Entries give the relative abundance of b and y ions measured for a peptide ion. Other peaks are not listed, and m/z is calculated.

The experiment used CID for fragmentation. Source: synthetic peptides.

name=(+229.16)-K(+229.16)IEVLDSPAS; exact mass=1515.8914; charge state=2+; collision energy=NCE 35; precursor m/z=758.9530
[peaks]
274.140: 0.03 (y3)
361.172: 0.02 (y4)
521.357: 0.08 (b5(2+))
578.871: 1.00 (b6(2+))
587.428: 0.03 (b1)
622.387: 0.37 (b7(2+))
670.913: 0.11 (b8(2+))
688.351: 0.01 (y7)
700.512: 0.01 (b2)
706.432: 0.35 (b9(2+))
829.555: 0.04 (b3)
928.623: 0.05 (b4)
1041.707: 0.05 (b5)
1156.734: 0.08 (b6)
1243.766: 0.12 (b7)
END

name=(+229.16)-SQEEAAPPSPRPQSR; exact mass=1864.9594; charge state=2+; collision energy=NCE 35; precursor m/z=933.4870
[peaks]
317.202: 0.08 (b1)
445.261: 0.11 (b2)
462.754: 0.01 (y8(2+))
487.262: 0.26 (y4)
546.799: 0.04 (y10(2+))
574.303: 0.20 (b3)
646.839: 0.09 (y12(2+))
690.359: 0.01 (b11(2+))
703.346: 0.34 (b4)
711.360: 0.11 (y13(2+))
738.886: 0.01 (b12(2+))
740.416: 0.11 (y6)
774.383: 0.30 (b5)
775.390: 0.18 (y14(2+))
802.915: 0.11 (b13(2+))
827.448: 0.09 (y7)
845.420: 1.00 (b6)
846.431: 0.43 (b14(2+))
1021.554: 0.24 (y9)
1092.591: 0.03 (y10)
1126.558: 0.12 (b9)
1163.628: 0.22 (y11)
1292.671: 0.03 (y12)
1379.712: 0.03 (b11)
1691.855: 0.05 (b14)
END

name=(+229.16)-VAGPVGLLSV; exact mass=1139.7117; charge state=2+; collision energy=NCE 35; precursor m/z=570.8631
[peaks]
205.118: 0.22 (y2)
318.202: 0.22 (y3)
329.239: 0.04 (b1)
400.276: 0.09 (b2)
457.297: 0.30 (b3)
488.308: 0.22 (y5)
653.418: 0.30 (b5)
710.440: 0.22 (b6)
741.451: 0.04 (y8)
812.488: 0.04 (y9)
823.524: 1.00 (b7)
936.608: 0.70 (b8)
END

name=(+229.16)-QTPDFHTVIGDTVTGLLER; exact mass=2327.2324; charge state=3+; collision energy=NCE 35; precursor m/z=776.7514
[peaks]
304.162: 0.01 (y2)
344.703: 0.02 (y6(2+))
358.229: 0.03 (b1)
394.237: 0.02 (y7(2+))
417.246: 0.07 (y3)
459.276: 0.03 (b2)
478.245: 0.23 (b6(2+))
502.275: 0.06 (y9(2+))
528.769: 0.50 (b7(2+))
530.330: 0.03 (y4)
530.785: 0.01 (y10(2+))
556.329: 0.12 (b3)
578.303: 0.40 (b8(2+))
587.351: 0.21 (y5)
634.845: 0.59 (b9(2+))
636.862: 0.04 (y12(2+))
663.356: 0.26 (b10(2+))
671.356: 1.00 (b4)
687.385: 0.38 (y13(2+))
688.399: 0.30 (y6)
720.870: 0.31 (b11(2+))
755.915: 0.19 (y14(2+))
771.393: 0.02 (b12(2+))
787.467: 0.16 (y7)
818.425: 0.18 (b5)
820.928: 0.63 (b13(2+))
829.449: 0.54 (y15(2+))
871.452: 0.16 (b14(2+))
888.515: 0.22 (y8)
899.962: 0.09 (b15(2+))
935.489: 0.03 (y17(2+))
955.484: 0.07 (b6)
956.504: 0.14 (b16(2+))
986.013: 0.02 (y18(2+))
1003.542: 0.18 (y9)
1013.046: 0.06 (b17(2+))
1056.531: 0.01 (b7)
1060.563: 0.85 (y10)
1077.568: 0.13 (b18(2+))
1155.600: 0.06 (b8)
1173.647: 0.58 (y11)
1272.716: 0.15 (y12)
1373.763: 0.11 (y13)
END

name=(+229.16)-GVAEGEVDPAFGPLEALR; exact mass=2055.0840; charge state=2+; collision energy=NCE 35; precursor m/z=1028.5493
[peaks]
359.240: 0.02 (y3)
386.260: 0.03 (b2)
457.297: 0.03 (b3)
586.340: 0.09 (b4)
643.361: 0.02 (b5)
698.420: 0.01 (y6)
755.441: 0.04 (y7)
772.404: 0.09 (b6)
871.472: 0.06 (b7)
902.509: 0.02 (y8)
986.499: 0.82 (b8)
1070.599: 1.00 (y10)
1154.589: 0.02 (b10)
1185.626: 0.03 (y11)
1284.695: 0.03 (y12)
1301.657: 0.03 (b11)
1358.679: 0.01 (b12)
1470.759: 0.04 (y14)
1599.801: 0.01 (y15)
1670.838: 0.02 (y16)
END

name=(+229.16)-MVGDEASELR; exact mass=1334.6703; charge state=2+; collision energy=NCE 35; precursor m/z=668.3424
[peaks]
288.203: 0.57 (y2)
361.211: 0.26 (b1)
417.246: 0.02 (y3)
460.279: 0.16 (b2)
504.278: 0.03 (y4)
517.301: 0.05 (b3)
575.315: 0.35 (y5)
632.328: 1.00 (b4)
704.357: 0.83 (y6)
761.370: 0.34 (b5)
819.384: 0.04 (y7)
832.407: 0.17 (b6)
876.406: 0.25 (y8)
919.439: 0.10 (b7)
975.474: 0.37 (y9)
1048.482: 0.80 (b8)
1161.566: 0.22 (b9)
END

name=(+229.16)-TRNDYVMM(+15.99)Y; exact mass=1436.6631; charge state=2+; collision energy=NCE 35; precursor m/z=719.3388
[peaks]
329.117: 0.12 (y2)
358.698: 0.50 (b4(2+))
440.230: 0.12 (b5(2+))
460.157: 0.25 (y3)
487.319: 0.12 (b2)
489.764: 0.25 (b6(2+))
555.284: 0.62 (b7(2+))
628.802: 1.00 (b8(2+))
879.452: 0.12 (b5)
978.521: 0.50 (b6)
1109.561: 0.38 (b7)
END

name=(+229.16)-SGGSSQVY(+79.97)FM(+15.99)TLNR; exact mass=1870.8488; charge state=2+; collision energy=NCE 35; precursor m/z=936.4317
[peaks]
289.162: 0.14 (y2)
317.202: 0.19 (b1)
374.224: 0.30 (b2)
402.246: 0.21 (y3)
431.245: 0.31 (b3)
503.294: 0.40 (y4)
518.277: 0.42 (b4)
520.717: 0.02 (y7(2+))
570.251: 0.03 (y8(2+))
605.309: 0.50 (b5)
634.281: 0.04 (y9(2+))
650.329: 0.08 (y5)
677.797: 0.04 (y10(2+))
733.368: 1.00 (b6)
778.334: 0.09 (y13(2+))
797.397: 0.29 (y6)
832.436: 0.85 (b7)
1040.427: 0.54 (y7)
1075.466: 0.81 (b8)
1139.495: 0.29 (y8)
1222.534: 0.37 (b9)
1267.554: 0.03 (y9)
1354.586: 0.37 (y10)
1369.570: 0.18 (b10)
1441.618: 0.17 (y11)
1470.617: 0.06 (b11)
1498.640: 0.19 (y12)
1555.661: 0.29 (y13)
1583.701: 0.09 (b12)
1697.744: 0.33 (b13)
END

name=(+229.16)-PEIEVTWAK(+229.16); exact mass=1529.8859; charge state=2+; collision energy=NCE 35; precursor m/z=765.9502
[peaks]
376.276: 0.45 (y1)
447.313: 0.48 (y2)
456.266: 0.88 (b2)
569.350: 0.41 (b3)
602.842: 0.02 (y8(2+))
633.392: 0.53 (y3)
698.392: 1.00 (b4)
734.440: 0.86 (y4)
797.461: 0.58 (b5)
833.508: 0.62 (y5)
898.508: 0.43 (b6)
962.551: 0.64 (y6)
1075.635: 0.51 (y7)
1084.588: 0.14 (b7)
1155.625: 0.30 (b8)
1204.677: 0.07 (y8)
END

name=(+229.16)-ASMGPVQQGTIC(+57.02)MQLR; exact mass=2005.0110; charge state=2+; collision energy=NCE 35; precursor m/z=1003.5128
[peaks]
301.207: 0.15 (b1)
388.239: 0.40 (b2)
416.262: 0.06 (y3)
519.280: 0.44 (b3)
547.302: 0.11 (y4)
576.301: 0.58 (b4)
617.805: 0.02 (y10(2+))
667.339: 0.01 (y11(2+))
673.354: 0.13 (b5)
707.333: 0.44 (y5)
715.866: 0.03 (y12(2+))
744.377: 0.39 (y13(2+))
772.422: 0.50 (b6)
809.897: 0.02 (y14(2+))
820.417: 0.23 (y6)
853.413: 0.04 (y15(2+))
900.481: 0.61 (b7)
921.464: 0.18 (y7)
978.486: 0.82 (y8)
1028.540: 0.40 (b8)
1085.561: 0.14 (b9)
1106.545: 0.56 (y9)
1186.609: 0.30 (b10)
1234.603: 0.56 (y10)
1299.693: 0.30 (b11)
1333.672: 0.08 (y11)
1430.724: 0.61 (y12)
1459.724: 0.11 (b12)
1487.746: 1.00 (y13)
1590.764: 0.07 (b13)
1618.786: 0.25 (y14)
1705.818: 0.43 (y15)
1718.823: 0.08 (b14)
1831.907: 0.16 (b15)
END

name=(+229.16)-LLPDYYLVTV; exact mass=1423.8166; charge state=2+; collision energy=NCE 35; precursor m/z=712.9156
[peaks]
219.134: 0.21 (y2)
318.202: 0.14 (y3)
431.286: 0.07 (y4)
594.350: 0.07 (y5)
668.418: 0.21 (b4)
831.481: 0.14 (b5)
994.545: 0.43 (b6)
1107.629: 0.57 (b7)
1206.697: 1.00 (b8)
END

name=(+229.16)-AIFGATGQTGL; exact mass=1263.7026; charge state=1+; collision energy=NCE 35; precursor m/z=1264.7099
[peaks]
414.291: 0.18 (b2)
561.360: 0.31 (b3)
576.299: 0.02 (y6)
618.381: 0.34 (b4)
647.336: 0.01 (y7)
689.418: 0.52 (b5)
704.357: 0.02 (y8)
790.466: 0.46 (b6)
847.488: 0.23 (b7)
851.426: 0.11 (y9)
964.510: 0.05 (y10)
975.546: 1.00 (b8)
1076.594: 0.66 (b9)
1133.615: 0.35 (b10)
END

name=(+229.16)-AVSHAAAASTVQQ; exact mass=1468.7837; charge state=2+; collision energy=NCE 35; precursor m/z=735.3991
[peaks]
275.135: 0.06 (y2)
301.207: 0.01 (b1)
374.203: 0.03 (y3)
383.724: 0.10 (b6(2+))
400.276: 0.03 (b2)
419.243: 0.23 (b7(2+))
454.761: 0.29 (b8(2+))
475.251: 0.01 (y4)
487.308: 0.05 (b3)
498.277: 0.10 (b9(2+))
548.801: 0.06 (b10(2+))
562.283: 0.06 (y5)
598.335: 0.15 (b11(2+))
624.367: 0.08 (b4)
633.320: 0.13 (y6)
662.365: 1.00 (b12(2+))
695.404: 0.13 (b5)
704.357: 0.10 (y7)
766.441: 0.21 (b6)
775.394: 0.03 (y8)
837.478: 0.33 (b7)
846.432: 0.03 (y9)
908.515: 0.23 (b8)
983.490: 0.01 (y10)
995.547: 0.05 (b9)
1070.522: 0.02 (y11)
1096.595: 0.05 (b10)
1195.663: 0.21 (b11)
1323.722: 0.02 (b12)
END

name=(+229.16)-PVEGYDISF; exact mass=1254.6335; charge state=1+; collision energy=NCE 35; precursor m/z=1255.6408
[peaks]
426.291: 0.05 (b2)
555.334: 0.15 (b3)
612.355: 0.06 (b4)
775.419: 0.11 (b5)
830.357: 0.01 (y7)
890.446: 1.00 (b6)
1003.530: 0.43 (b7)
1090.562: 0.57 (b8)
END